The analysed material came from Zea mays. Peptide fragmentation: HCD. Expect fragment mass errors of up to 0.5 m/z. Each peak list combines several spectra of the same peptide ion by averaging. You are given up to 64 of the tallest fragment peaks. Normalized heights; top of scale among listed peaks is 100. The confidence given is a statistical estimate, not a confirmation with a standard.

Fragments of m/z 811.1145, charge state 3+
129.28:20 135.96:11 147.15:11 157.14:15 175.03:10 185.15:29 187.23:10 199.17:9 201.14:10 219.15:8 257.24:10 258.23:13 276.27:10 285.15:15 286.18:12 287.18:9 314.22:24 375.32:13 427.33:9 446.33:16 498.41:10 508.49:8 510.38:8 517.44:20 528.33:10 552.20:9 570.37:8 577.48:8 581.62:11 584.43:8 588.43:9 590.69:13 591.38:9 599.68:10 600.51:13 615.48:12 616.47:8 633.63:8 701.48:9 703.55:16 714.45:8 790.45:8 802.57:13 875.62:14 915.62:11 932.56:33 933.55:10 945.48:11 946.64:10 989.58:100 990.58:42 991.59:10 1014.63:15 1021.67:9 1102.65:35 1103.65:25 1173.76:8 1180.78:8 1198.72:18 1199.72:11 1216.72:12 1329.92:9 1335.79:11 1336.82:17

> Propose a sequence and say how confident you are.
#1 LAELTTTKGVTTIIGGGDSVAAVEK, near certain

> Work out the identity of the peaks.
147.15: y1, 276.27: y2, 375.32: y3, 446.33: y4, 517.44: y5, 616.47: y6, 703.55: y7, 875.62: y9, 932.56: y10, 989.58: y11, 1102.65: y12, 552.20: y12^2+, 185.15: b2, 314.22: b3, 427.33: b4, 528.33: b5, 915.62: b9, 1014.63: b10, 1216.72: b12, 1329.92: b13, 258.23: y2-H2O, 510.38: b5-H2O, 157.14: a2, 1198.72: b12-H2O or y13-NH3, 933.55: y10 isotope, 990.58: y11 isotope, 1103.65: y12 isotope

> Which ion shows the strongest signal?
m/z 989.58 is labelled y11, which refers to the last 11 residues (GGGDSVAAVEK), charge 1+.

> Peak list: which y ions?
y1, y2, y3, y4, y5, y6, y7, y9, y10, y11 and y12.

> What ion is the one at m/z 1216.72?
m/z 1216.72 is identified as b12, representing the first 12 residues (LAELTTTKGVTT), charge 1+.